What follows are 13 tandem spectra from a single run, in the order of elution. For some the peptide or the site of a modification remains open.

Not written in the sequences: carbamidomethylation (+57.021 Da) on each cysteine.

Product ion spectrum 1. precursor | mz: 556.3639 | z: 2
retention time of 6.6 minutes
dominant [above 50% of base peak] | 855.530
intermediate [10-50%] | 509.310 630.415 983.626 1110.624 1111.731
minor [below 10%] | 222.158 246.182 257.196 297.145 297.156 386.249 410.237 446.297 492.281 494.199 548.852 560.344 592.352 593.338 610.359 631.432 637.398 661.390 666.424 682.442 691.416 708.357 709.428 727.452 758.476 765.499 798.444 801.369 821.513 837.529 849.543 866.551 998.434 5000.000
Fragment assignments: 246.182 [y2]; 257.196 [b2]; 297.156 [internal PQA]; 410.237 [internal PQAL]; 446.297 [y4]; 509.310 [internal PQALV]; 610.359 [internal PQALVT]; 630.415 [y6]; 666.424 [b6]; 758.476 [y7]; 765.499 [b7]; 837.529 [y8-H2O]; 855.530 [y8]; 866.551 [b8]; 983.626 [y9]
Top candidate: KKPQALVTVK, 99%
Error: +0.7 ppm; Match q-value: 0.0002

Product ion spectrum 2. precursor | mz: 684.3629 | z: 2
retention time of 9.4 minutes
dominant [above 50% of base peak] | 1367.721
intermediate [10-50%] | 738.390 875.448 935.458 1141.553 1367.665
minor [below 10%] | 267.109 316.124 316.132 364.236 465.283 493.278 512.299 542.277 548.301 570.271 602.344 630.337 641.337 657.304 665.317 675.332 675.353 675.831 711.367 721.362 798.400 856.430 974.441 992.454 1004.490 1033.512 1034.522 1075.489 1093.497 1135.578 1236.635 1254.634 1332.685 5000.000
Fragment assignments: 364.236 [b3]; 465.283 [a4]; 493.278 [b4]; 512.299 [y4]; 602.344 [a5]; 630.337 [b5]; 641.337 [y5]; 675.353 [precursor-H2O^2]; 721.362 [y6-NH3]; 738.390 [y6]; 856.430 [b7]; 875.448 [y7]; 1004.490 [y8]; 1141.553 [y9]; 1236.635 [y10-H2O]; 1254.634 [y10]; 1367.721 [precursor]
Top candidate: LLHEHPESLHR, 99%
Error: +0.5 ppm; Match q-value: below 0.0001

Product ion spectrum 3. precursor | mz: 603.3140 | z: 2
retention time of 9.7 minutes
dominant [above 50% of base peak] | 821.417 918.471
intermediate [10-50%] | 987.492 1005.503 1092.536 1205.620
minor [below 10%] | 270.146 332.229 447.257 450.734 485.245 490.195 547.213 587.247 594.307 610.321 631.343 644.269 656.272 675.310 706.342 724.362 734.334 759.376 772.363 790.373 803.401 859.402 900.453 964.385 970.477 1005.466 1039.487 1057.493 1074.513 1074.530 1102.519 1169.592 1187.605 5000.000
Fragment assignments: 270.146 [b3-H2O]; 332.229 [y3]; 447.257 [y4]; 450.734 [y8-H2O^2]; 490.195 [internal PNYD]; 547.213 [internal PNYDG]; 587.247 [internal PPNYD]; 594.307 [precursor-H2O^2]; 610.321 [y5]; 644.269 [internal PPNYDG]; 675.310 [internal PNYDGK]; 724.362 [y6]; 759.376 [b7]; 803.401 [y7-H2O]; 821.417 [y7]; 900.453 [y8-H2O]; 918.471 [y8]; 987.492 [y9-H2O]; 1005.503 [y9]; 1092.536 [y10]; 1205.620 [precursor]
Top candidate: LSSPPNYDGKK, 99%
Error: +3.8 ppm; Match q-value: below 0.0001

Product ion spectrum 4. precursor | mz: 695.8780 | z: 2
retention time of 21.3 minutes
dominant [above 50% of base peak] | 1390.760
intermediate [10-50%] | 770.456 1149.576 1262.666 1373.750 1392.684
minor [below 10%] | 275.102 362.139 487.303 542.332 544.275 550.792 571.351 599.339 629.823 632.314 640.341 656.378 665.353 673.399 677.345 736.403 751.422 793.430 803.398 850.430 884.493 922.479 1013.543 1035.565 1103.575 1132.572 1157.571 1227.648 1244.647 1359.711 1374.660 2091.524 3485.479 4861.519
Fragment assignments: 640.341 [y5]; 751.422 [b6]; 803.398 [y6]; 1149.576 [y9]; 1244.647 [b10]; 1262.666 [y10]; 1390.760 [precursor]
Top candidate: KIAQFYNEHLK, 90%
Error: +0.7 ppm; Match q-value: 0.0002

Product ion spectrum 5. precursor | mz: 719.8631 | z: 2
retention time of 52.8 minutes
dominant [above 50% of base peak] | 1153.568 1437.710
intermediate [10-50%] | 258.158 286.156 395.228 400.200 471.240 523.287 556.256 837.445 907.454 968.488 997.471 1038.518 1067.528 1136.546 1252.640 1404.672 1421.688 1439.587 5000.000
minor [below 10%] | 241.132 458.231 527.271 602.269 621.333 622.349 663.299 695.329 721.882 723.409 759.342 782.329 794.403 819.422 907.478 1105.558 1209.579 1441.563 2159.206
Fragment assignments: 258.158 [a2]; 286.156 [b2]; 395.228 [y3]; 400.200 [b3]; 471.240 [b4]; 523.287 [y4]; 602.269 [b5]; 622.349 [y5]; 723.409 [y6]; 819.422 [y7-H2O]; 837.445 [y7]; 968.488 [y8]; 1136.546 [y10-NH3]; 1153.568 [y10]; 1252.640 [y11]
Top candidate: WVNAMNTVQTFK, 99%
Error: +2.9 ppm; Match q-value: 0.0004

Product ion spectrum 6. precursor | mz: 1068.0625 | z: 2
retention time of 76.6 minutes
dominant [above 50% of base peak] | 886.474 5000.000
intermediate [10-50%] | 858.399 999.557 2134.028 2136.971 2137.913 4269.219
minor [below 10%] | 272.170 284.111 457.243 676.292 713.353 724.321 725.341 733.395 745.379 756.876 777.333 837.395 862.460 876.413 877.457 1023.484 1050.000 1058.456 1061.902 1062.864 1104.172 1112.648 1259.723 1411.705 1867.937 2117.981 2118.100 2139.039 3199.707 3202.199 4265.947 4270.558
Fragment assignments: 676.292 [b6]; 777.333 [b7]; 858.399 [b8-H2O]; 876.413 [b8]; 886.474 [y8]; 999.557 [y9]; 1023.484 [b9]; 1112.648 [y10]; 1259.723 [y11]
Top candidate: SLMETNTVFIIPSNAQTIR, 90%
Error: +0.6 ppm; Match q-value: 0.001

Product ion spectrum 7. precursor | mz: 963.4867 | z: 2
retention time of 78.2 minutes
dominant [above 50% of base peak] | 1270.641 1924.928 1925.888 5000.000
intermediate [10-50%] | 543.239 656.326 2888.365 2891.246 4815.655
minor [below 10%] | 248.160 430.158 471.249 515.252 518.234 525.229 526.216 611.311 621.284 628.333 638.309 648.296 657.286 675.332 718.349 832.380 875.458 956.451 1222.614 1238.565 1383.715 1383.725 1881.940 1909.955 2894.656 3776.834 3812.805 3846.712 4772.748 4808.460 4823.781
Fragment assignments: 430.158 [b4]; 471.249 [internal DEIL]; 518.234 [y4]; 525.229 [b5-H2O]; 526.216 [b5-NH3]; 543.239 [b5]; 628.333 [a6]; 656.326 [b6]; 718.349 [y6]; 1270.641 [y11]; 1383.725 [y12]
Top candidate: GQDEILPIDLNLSNDNR, 90%
Error: +5.1 ppm; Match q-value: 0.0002

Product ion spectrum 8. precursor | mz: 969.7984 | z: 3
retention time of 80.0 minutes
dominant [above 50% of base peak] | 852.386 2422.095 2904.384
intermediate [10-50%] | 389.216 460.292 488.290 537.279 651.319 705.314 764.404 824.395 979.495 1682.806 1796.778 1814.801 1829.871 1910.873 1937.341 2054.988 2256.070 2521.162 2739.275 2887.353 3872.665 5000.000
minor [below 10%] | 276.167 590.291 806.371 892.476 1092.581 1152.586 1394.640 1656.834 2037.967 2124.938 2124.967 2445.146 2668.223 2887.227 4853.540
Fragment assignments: 276.167 [y2]; 537.279 [y4]; 651.319 [y5]; 764.404 [y6]; 979.495 [y8]; 1092.581 [y9]; 1682.806 [y15]; 1829.871 [y16]; 1910.873 [b17-H2O]; 2037.967 [y18-NH3]; 2054.988 [y18]
Top candidate: YGLQEDFPQFSTSNNSISQLNNFTR, 90%
Error: +9.0 ppm; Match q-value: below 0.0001

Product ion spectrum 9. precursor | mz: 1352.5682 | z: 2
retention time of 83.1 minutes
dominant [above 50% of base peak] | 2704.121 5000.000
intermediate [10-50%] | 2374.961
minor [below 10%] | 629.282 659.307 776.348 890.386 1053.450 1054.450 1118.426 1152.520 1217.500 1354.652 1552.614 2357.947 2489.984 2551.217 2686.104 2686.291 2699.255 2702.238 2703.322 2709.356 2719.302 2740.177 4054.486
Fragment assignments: 629.282 [b6]; 659.307 [y5]; 776.348 [b7]; 890.386 [b8]; 1053.450 [b9]; 1054.450 [b9 isotope]; 1118.426 [y9]; 1152.520 [b10]; 1217.500 [y10]; 1552.614 [y13]; 2357.947 [y20-NH3]; 2374.961 [y20]; 2489.984 [y21]; 2704.121 [precursor]
Top candidate: TLDPSDFNYVGDYVNDDDSYDFK, 90%
Error: +3.0 ppm; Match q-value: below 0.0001

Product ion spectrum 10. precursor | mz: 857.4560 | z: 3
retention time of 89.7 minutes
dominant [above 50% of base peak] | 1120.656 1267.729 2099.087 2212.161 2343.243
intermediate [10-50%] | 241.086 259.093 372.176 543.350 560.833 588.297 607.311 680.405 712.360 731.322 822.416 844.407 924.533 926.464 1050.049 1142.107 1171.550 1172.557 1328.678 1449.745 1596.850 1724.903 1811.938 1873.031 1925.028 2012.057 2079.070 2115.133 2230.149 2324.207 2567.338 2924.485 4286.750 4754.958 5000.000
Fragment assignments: 926.464 [b8]; 1172.557 [b10-H2O]; 1873.031 [y16]; 2115.133 [y18]; 2212.161 [y19-H2O]; 2230.149 [y19]; 2343.243 [y20]
Top candidate: VQIDNQLDYTMFPVVLHPIISK, 60%; or something unlisted, 40%

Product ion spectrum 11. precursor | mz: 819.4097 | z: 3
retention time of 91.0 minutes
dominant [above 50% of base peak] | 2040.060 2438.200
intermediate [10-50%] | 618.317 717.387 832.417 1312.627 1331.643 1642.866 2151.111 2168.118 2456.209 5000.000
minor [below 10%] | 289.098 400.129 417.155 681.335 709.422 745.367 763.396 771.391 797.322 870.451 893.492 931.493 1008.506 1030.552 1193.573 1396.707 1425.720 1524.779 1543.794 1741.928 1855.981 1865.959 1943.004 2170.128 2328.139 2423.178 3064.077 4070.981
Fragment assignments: 289.098 [b2]; 400.129 [b3-NH3]; 417.155 [b3]; 681.335 [y5]; 763.396 [y13-H2O^2]; 797.322 [b7-NH3]; 893.492 [y7]; 1331.643 [y11]; 1543.794 [y13]; 1642.866 [y14]; 1741.928 [y15]; 1855.981 [y16]; 1943.004 [y17]; 2040.060 [y18]; 2151.111 [y19-NH3]; 2168.118 [y19]; 2328.139 [y20]; 2456.209 [precursor]
Top candidate: QCQPSNVVLVHGEDLVMDFLR, 99%
Error: +3.4 ppm; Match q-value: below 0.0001

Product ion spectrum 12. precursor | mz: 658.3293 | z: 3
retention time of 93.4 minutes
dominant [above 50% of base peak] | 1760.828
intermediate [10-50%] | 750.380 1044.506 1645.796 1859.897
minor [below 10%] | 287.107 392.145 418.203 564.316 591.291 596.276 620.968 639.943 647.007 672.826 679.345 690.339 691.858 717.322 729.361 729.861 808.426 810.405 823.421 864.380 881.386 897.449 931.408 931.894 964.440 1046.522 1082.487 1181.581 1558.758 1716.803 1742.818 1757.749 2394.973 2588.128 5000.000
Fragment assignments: 392.145 [internal DEF]; 564.316 [y4]; 591.291 [y9^2]; 672.826 [y10^2]; 679.345 [y5]; 729.361 [y11^2]; 729.861 [y11^2 isotope]; 750.380 [y6]; 897.449 [y7]; 1044.506 [y8]; 1181.581 [y9]; 1558.758 [y12]; 1645.796 [y13]; 1742.818 [y14-H2O]; 1760.828 [y14]; 1859.897 [y15]
Top candidate: LVDSTIYHFFADEFLR, 99%
Error: -3.5 ppm; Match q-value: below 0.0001

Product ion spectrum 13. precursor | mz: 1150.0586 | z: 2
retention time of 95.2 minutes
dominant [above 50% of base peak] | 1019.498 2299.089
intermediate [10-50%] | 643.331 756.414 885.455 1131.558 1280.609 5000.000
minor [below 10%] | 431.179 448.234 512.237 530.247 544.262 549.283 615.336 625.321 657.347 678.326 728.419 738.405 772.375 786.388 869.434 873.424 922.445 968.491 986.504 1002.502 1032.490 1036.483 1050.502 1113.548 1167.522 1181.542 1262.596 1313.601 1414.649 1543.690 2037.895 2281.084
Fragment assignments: 431.179 [internal SDLD]; 448.234 [y3]; 512.237 [b5-H2O]; 530.247 [b5]; 549.283 [y4]; 615.336 [a6]; 625.321 [b6-H2O]; 643.331 [b6]; 678.326 [y5]; 728.419 [a7]; 738.405 [b7-H2O]; 756.414 [b7]; 885.455 [b8]; 922.445 [y7]; 968.491 [b9-H2O]; 986.504 [b9]; 1019.498 [y8]; 1131.558 [b10-H2O]; 1262.596 [b11-H2O]; 1280.609 [b11]; 1313.601 [y10]; 1414.649 [y11]; 1543.690 [y12]; 2299.089 [precursor]
Top candidate: VSDLDLIETYMPPFETCIR, 99%
Error: +5.0 ppm; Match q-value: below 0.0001

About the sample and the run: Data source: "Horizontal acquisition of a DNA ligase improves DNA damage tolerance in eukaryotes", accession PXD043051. This sample is of Adineta vaga origin. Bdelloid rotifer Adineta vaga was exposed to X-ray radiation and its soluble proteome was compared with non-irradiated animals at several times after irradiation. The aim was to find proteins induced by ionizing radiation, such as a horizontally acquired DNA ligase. The sample: material: whole animal soluble protein extract. The proteins had been digested by trypsin. The mass spectrometer was timsTOF Pro.